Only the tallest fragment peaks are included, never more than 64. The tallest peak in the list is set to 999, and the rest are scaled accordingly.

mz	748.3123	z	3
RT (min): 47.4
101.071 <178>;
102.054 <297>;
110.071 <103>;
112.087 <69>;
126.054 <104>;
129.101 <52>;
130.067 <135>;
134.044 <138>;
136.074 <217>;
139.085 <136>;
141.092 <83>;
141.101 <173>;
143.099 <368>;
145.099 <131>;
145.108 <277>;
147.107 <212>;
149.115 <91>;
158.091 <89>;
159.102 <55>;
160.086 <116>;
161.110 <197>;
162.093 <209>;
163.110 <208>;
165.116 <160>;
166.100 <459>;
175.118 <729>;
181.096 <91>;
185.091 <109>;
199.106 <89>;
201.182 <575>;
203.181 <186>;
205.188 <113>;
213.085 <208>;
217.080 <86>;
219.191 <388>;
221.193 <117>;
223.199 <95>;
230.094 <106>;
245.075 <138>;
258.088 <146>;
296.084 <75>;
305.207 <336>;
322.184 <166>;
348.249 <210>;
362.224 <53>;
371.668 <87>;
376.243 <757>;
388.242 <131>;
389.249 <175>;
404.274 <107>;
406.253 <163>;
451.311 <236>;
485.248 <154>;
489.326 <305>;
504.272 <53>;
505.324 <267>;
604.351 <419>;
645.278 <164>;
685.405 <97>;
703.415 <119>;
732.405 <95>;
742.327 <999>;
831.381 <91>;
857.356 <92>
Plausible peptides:
1) (+304.21)-ALDQS(+79.97)DGDEADPC(+57.02)YFR, near certain
Elemental formula: C84[13C]7H136N24[15N]O37PS; Monoisotopic mass: 2241.9192 Da; Precursor mass error: -1.9 ppm; Explained intensity: 39%; Cleavages seen: 10 of 15; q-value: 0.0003; Residues the ladder does not order: S5-A10
Peaks accounted for:
y1 +R 175.118
y2 +F 322.184
y3 +Y 485.248
y4 +C(+57.02) 645.278
y5 +P 742.327
y5^2 371.668
y6 +D 857.356
b1 +(+304.21)-A 376.243
b2 +L 489.326
b3 +D 604.351
b4 +Q 732.405
y1-17 158.091
a1 348.249
imm(Q) 101.071
imm(E) 102.054
imm(R-17) 112.087
imm(Y) 136.074

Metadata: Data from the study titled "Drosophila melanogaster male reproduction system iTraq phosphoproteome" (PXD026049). Sampled organism(s): Drosophila melanogaster. Sample conditions: material: male reproductive system (testis, accessory gland, ejaculatory duct, ejaculatory bulb); extract: TiO2 phosphopeptide enrichment; mixed conditions: Wolbachia wMel-infected and uninfected males, 3 replicates each. Proteolytic enzyme: trypsin. Tandem mass spectra were obtained on Q Exactive HF by means of HCD fragmentation.